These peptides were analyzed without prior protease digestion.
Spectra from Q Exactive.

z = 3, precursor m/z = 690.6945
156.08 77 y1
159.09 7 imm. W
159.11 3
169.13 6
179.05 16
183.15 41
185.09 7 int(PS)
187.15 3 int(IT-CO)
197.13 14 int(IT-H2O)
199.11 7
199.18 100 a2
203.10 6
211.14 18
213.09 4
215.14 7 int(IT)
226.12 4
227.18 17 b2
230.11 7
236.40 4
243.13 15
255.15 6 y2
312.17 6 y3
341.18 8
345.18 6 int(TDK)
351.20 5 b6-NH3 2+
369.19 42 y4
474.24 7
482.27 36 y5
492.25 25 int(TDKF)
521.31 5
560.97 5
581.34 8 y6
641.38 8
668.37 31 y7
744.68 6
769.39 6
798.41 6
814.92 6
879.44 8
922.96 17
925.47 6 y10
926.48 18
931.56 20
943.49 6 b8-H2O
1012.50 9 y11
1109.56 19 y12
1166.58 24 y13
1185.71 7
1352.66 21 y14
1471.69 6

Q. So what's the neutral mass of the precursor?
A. It comes to 2069.062 Da, via (m/z − 1.00728) × 3.

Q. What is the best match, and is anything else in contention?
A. LITDKFWGPSGAESVIGGVH 99%

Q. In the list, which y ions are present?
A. y1, y2, y3, y4, y5, y6, y7, y10, y11, y12, y13 and y14.

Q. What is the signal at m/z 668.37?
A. m/z 668.37 is identified as y7, representing the last 7 residues (SVIGGVH), charge 1+.